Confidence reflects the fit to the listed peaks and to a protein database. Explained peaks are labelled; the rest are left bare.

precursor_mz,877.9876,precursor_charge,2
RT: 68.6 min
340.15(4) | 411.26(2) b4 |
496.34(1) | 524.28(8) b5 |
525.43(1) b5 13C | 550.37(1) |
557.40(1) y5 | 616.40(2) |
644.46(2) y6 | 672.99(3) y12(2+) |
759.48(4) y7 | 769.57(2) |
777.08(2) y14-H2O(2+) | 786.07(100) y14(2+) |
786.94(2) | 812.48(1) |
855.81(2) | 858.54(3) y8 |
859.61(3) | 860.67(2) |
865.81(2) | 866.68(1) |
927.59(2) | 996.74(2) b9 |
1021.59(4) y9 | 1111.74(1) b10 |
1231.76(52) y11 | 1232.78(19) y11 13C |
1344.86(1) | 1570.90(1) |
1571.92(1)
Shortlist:
1) AIPEIPIYVDSPLATR (confident)
PTMs: none
Monoisotopic mass: 1753.9614 Da
Mass error: -0.4 ppm
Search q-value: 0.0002
Residues whose order the peaks leave open: A1-I2, P3-E4, P6-I7, P12-R16

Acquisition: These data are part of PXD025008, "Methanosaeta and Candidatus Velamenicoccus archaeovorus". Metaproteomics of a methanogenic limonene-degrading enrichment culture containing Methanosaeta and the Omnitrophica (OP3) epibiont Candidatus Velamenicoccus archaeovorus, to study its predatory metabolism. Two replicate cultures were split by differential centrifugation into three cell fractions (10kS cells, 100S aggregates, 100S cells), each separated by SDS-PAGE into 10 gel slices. Sample details: run type: fraction series; organism: Methanosaeta and Candidatus Velamenicoccus archaeovorus (enrichment culture); material: cells; medium: methanogenic medium with limonene as carbon source; extract: 10 000 S pellet (10kS cells); fraction: gel slice 01. The protease used was trypsin. The spectra come from LTQ Orbitrap Velos, and fragmentation was by CID. Expect fragment mass errors of up to 0.5 m/z.